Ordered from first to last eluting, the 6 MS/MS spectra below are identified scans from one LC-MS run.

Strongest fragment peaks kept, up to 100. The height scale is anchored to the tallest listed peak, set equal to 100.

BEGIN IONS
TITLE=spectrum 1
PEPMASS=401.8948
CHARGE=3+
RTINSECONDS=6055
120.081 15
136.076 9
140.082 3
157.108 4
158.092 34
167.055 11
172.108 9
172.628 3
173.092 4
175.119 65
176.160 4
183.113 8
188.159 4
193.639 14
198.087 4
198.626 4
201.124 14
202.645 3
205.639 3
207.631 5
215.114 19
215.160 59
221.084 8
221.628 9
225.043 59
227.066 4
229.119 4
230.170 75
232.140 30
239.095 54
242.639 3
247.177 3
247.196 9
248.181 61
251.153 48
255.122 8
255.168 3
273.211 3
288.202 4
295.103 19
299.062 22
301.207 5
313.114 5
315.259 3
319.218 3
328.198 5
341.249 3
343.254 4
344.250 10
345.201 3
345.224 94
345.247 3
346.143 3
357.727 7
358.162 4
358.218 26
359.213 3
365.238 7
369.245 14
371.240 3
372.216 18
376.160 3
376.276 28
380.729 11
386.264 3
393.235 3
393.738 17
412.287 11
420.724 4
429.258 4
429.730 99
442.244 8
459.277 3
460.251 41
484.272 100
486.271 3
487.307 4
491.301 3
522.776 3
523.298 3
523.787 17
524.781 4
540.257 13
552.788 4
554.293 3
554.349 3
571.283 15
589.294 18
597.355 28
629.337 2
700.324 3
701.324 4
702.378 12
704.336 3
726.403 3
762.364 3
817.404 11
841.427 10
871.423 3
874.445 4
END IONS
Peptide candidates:
1) (tmt)-RDLEDLGR as its M+1 isotope	high, 99%
Mods: a TMT 6/10/11-plex tag on the N-terminus; Theoretical neutral mass: 1201.6618 Da; Bond coverage: 7 of 7; Measured neutral mass: 1202.663 Da (M+1 peak)
Assigned peaks:
157.108 y1-18
158.092 y1-17
175.119 y1
193.639 b1(2+)
201.124 DL-28 internal
215.114 y2-17
229.119 DL internal
230.170 intact tag
232.140 y2
242.639 b2-17(2+)
251.153 b2(2+)
328.198 y3-17
345.224 y3
358.162 DLE internal
372.216 b4(2+)
420.724 b5-18(2+)
429.730 b5(2+)
442.244 y4-18
460.251 y4
484.272 b2-17
486.271 b6(2+)
571.283 y5-18
589.294 y5
597.355 b3-17
702.378 y6
726.403 b4-17
817.404 y7
841.427 b5-17

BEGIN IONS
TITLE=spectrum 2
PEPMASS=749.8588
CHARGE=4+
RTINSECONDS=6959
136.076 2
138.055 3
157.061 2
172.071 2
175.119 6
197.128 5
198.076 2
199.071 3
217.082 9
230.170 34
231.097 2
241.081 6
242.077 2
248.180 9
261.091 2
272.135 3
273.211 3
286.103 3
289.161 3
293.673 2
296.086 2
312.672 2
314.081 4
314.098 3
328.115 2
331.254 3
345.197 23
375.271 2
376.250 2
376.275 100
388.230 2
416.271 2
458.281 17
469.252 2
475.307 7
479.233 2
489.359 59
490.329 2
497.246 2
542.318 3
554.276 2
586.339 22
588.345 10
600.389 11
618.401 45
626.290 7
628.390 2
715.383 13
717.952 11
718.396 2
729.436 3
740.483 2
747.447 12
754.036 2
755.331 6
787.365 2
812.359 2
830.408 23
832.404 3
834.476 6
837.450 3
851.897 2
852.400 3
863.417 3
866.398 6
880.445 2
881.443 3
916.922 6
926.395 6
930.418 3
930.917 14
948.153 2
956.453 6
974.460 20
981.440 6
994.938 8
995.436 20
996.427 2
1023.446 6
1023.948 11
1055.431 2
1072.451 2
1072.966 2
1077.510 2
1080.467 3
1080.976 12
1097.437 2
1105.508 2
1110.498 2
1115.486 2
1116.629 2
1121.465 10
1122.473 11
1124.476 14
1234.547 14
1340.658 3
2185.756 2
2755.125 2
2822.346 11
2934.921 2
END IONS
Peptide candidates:
1) (tmt)-DIQEDSGMEPRNEEEGNSEEIK(tmt) as its M+3 isotope	fairly high, 90%
Mods: a TMT 6/10/11-plex tag on the N-terminus and a TMT 6/10/11-plex tag on K22; Theoretical neutral mass: 2992.3973 Da; Bond coverage: 16 of 21; Measured neutral mass: 2995.406 Da (M+3 peak)
Assigned peaks:
172.071 GN internal
199.071 SE-18 internal
217.082 SE internal
230.170 intact tag
261.091 ME internal
345.197 b1
376.275 y1
458.281 b2
489.359 y2
497.246 EPRN internal
586.339 b3
600.389 y3-18
618.401 y3
626.290 PRNEE internal
715.383 b4
729.436 y4-18
747.447 y4
755.331 PRNEEE internal
830.408 b5
834.476 y5
930.418 b14(2+)
930.917 b14(2+) M+1
956.453 b7-18
974.460 b7
994.938 b15(2+)
995.436 b15(2+) M+1
1023.446 b16(2+)
1023.948 b16(2+) M+1
1077.510 a8
1080.467 b17(2+)
1080.976 b17(2+) M+1
1105.508 b8
1234.547 b9

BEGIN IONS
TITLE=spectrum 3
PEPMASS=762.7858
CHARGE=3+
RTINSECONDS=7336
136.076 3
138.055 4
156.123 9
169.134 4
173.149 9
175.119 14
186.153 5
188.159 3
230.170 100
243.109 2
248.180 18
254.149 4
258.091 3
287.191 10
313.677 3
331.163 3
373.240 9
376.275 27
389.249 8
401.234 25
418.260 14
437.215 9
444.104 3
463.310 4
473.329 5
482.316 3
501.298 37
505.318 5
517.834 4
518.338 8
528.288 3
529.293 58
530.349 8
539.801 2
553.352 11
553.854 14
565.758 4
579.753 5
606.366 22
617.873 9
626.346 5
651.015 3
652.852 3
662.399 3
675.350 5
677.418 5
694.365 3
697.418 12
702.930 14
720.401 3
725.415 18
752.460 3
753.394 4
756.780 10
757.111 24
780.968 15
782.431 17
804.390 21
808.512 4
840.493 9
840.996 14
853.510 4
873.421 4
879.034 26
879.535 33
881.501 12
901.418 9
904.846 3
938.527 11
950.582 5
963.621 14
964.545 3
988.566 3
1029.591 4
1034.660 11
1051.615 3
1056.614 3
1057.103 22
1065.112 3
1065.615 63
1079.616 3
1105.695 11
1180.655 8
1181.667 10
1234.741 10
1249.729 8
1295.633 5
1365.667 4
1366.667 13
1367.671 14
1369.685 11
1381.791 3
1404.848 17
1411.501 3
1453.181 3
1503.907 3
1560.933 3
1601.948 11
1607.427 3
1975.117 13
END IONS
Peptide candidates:
1) (tmt)-GNQPVGVGLEAAK(tmt)TEK(tmt) as its M+1 isotope	high, 99%
Mods: a TMT 6/10/11-plex tag on the N-terminus, a TMT 6/10/11-plex tag on K13 and a TMT 6/10/11-plex tag on K16; Theoretical neutral mass: 2284.3359 Da; Bond coverage: 15 of 15; Measured neutral mass: 2285.336 Da (M+1 peak)
Assigned peaks:
230.170 intact tag
243.109 NQ internal
254.149 PVG internal
287.191 b1
373.240 a2
376.275 y1
401.234 b2
482.316 y4(2+)
501.298 a3
505.318 y2
517.834 y5(2+)
518.338 y5(2+) M+1
529.293 b3
530.349 AK(tmt)T internal
553.352 y6(2+)
553.854 y6(2+) M+1
606.366 y3
617.873 y7(2+)
626.346 b4
697.418 a5
702.930 y9(2+)
725.415 b5
752.460 y10(2+)
756.780 parent-17(3+)
757.111 parent-17(3+) M+1
780.968 y11(2+)
782.431 b6
840.493 b13(2+)
840.996 b13(2+) M+1
853.510 a7
879.034 y13(2+)
879.535 y13(2+) M+1
881.501 b7
938.527 b8
963.621 y4
1034.660 y5
1051.615 b9
1105.695 y6
1180.655 b10
1181.667 b10 M+1
1234.741 y7
1404.848 y9
1503.907 y10
1560.933 y11

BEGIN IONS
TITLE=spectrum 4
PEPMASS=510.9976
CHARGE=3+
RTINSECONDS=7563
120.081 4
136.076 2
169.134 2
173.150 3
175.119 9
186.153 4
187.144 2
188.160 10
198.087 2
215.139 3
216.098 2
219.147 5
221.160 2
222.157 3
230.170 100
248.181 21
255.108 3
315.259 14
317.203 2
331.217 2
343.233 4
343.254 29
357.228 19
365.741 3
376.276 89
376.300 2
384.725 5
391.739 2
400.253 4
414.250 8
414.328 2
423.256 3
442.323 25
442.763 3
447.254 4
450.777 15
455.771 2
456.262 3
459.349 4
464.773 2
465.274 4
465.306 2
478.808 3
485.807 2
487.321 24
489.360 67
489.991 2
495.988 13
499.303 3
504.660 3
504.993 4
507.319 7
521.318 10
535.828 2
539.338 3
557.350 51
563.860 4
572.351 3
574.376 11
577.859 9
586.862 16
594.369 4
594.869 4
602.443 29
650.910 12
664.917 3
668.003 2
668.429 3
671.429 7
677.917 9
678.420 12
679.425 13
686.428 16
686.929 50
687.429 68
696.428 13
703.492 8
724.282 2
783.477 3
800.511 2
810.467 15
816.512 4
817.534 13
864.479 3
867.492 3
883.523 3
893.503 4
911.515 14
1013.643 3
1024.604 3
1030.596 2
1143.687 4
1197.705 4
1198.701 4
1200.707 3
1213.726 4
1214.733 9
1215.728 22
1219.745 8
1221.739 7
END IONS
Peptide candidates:
1) (tmt)-LVDRNTLLK(tmt) as its M+1 isotope	high, 99%
Mods: a TMT 6/10/11-plex tag on the N-terminus and a TMT 6/10/11-plex tag on K9; Theoretical neutral mass: 1528.9707 Da; Bond coverage: 8 of 8; Measured neutral mass: 1529.971 Da (M+1 peak)
Assigned peaks:
187.144 TL-28 internal
198.087 NT-18 internal
215.139 TL internal
216.098 NT internal
230.170 intact tag
315.259 a1
343.254 b1
357.228 b4(2+)
376.276 y1
414.250 b5(2+)
414.328 a2
442.323 b2
455.771 b6-18(2+)
456.262 b6-17(2+)
464.773 b6(2+)
465.274 b6(2+) M+1
478.808 y6-17(2+)
487.321 y6(2+)
489.360 y2
504.660 parent-18(3+)
504.993 parent-17(3+)
521.318 b7(2+)
535.828 y7-18(2+)
539.338 b3-18
557.350 b3
577.859 b8(2+)
594.369 y8(2+)
594.869 y8(2+) M+1
602.443 y3
696.428 b4-17
703.492 y4
800.511 y5-17
810.467 b5-17
817.534 y5
911.515 b6-17
1024.604 b7-17

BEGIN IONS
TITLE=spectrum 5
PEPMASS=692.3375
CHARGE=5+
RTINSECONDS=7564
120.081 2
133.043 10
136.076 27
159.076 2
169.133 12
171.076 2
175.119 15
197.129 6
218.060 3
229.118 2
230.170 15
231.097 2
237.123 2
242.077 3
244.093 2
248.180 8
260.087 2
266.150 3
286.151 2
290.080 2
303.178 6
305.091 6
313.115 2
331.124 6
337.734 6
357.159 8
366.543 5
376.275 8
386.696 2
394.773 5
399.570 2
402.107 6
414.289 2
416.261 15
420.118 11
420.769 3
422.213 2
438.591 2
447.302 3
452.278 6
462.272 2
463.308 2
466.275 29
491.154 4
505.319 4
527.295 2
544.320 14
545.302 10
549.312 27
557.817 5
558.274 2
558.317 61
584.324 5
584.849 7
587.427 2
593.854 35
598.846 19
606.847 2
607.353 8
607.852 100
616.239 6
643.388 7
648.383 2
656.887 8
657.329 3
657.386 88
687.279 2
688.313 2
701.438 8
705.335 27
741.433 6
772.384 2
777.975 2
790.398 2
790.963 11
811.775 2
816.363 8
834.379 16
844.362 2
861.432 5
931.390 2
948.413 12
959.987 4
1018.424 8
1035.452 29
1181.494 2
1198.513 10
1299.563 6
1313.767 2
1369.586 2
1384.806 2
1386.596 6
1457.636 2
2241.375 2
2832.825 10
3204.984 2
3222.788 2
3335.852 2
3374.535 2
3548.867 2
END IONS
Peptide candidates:
1) (tmt)-K(tmt)SPC(cam)PSVVAPVC(cam)GSDASTYSNEC(cam)ELQR as its M+1 isotope	high, 99%
Mods: a TMT 6/10/11-plex tag on the N-terminus, a TMT 6/10/11-plex tag on K1, carbamidomethylation on C4, carbamidomethylation on C12 and carbamidomethylation on C23; Theoretical neutral mass: 3455.6525 Da; Bond coverage: 21 of 26; Measured neutral mass: 3456.651 Da (M+1 peak)
Assigned peaks:
133.043 imm(C(cam))
136.076 imm(Y)
159.076 AS internal
169.133 PV-28 internal
175.119 y1
197.129 PV internal
218.060 C(cam)G internal
230.170 intact tag
242.077 GSD-18 internal
244.093 NE internal
260.087 GSD internal
286.151 y2-17
290.080 EC(cam) internal
303.178 y2
305.091 C(cam)GS internal
313.115 SNE-18 internal
331.124 SNE internal
337.734 b2(2+)
357.159 PVC(cam) internal
416.261 y3
420.118 C(cam)GSD internal
466.275 b4(2+)
491.154 SNEC(cam) internal
527.295 y4-18
545.302 y4
549.312 b6-18(2+)
558.317 b6(2+)
587.427 b1
598.846 b7-18(2+)
607.852 b7(2+)
616.239 PVC(cam)GSD internal
648.383 b8-18(2+)
657.386 b8(2+)
688.313 y5-17
705.335 y5
741.433 b10(2+)
790.963 b11(2+)
816.363 y6-18
834.379 y6
931.390 y7-17
948.413 y7
1018.424 y8-17
1035.452 y8
1181.494 y9-17
1198.513 y9
1299.563 y10
1313.767 b8
1384.806 b9
1386.596 y11
1457.636 y12

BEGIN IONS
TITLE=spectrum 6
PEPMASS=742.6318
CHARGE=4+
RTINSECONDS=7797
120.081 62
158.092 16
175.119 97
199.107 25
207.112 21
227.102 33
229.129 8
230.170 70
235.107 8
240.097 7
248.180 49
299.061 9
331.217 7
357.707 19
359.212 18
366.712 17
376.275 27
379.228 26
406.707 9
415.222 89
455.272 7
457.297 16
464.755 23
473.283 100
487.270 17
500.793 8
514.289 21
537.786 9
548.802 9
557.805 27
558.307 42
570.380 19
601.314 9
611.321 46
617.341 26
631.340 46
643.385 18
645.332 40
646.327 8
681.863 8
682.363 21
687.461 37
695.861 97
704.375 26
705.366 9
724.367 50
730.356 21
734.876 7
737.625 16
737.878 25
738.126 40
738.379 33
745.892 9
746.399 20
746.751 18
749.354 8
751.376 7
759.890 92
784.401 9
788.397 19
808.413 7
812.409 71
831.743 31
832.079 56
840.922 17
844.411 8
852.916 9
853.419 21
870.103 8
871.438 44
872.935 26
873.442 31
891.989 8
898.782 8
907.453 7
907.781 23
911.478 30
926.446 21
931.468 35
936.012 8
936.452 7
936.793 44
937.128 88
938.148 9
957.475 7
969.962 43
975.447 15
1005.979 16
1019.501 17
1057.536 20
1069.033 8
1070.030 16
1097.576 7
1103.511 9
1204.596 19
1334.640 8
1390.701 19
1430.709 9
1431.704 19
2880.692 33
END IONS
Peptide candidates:
1) (tmt)-EQARDVVSFEQPEFSVSRGDQVAR as its M+2 isotope	high, 99%
Mods: a TMT 6/10/11-plex tag on the N-terminus; Theoretical neutral mass: 2964.4893 Da; Bond coverage: 18 of 23; Measured neutral mass: 2966.498 Da (M+2 peak)
Assigned peaks:
120.081 imm(F)
158.092 y1-17
175.119 y1
199.107 PE-28 internal
207.112 SF-28 internal
227.102 PE internal
229.129 y2-17
230.170 intact tag
235.107 SF internal
331.217 a1
357.707 b4(2+)
359.212 b1
406.707 b5-17(2+)
415.222 b5(2+)
455.272 y4-18
464.755 b6(2+)
473.283 y4
487.270 b2
514.289 b7(2+)
537.786 y10(2+)
548.802 b8-18(2+)
557.805 b8(2+)
558.307 b3
611.321 y11(2+)
631.340 b9(2+)
645.332 y6
695.861 b10(2+)
724.367 y13(2+)
737.625 parent-18(4+)
737.878 parent-17(4+)
738.126 parent-17(4+) M+1
738.379 parent-17(4+) M+2
759.890 b11(2+)
784.401 y7-17
788.397 y14(2+)
808.413 b12(2+)
812.409 b5-17
831.743 b20(3+)
832.079 b20(3+) M+1
844.411 y15-17(2+)
852.916 y15(2+)
853.419 y15(2+) M+1
871.438 y8-17
872.935 b13(2+)
873.442 b13(2+) M+1
907.453 b22(3+)
907.781 b22(3+) M+1
911.478 b6-17
926.446 y16(2+)
969.962 y17(2+)
1019.501 y18(2+)
1057.536 y10-17
1069.033 y19(2+)
1097.576 b8-17
1204.596 y21(2+)
1390.701 b10
1430.709 y13-17
1431.704 y13-17 M+1

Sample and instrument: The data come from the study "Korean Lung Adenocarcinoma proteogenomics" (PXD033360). The sample originates from Homo sapiens. Experimental condition: material: lung tissue; clinical group: never-smoker lung adenocarcinoma without EGFR or ALK alteration; extract: tryptic peptides, high-pH reversed-phase fraction, global proteome; fraction: 20. Digestion protease: trypsin. Spectra from Q Exactive, fragmentation method HCD.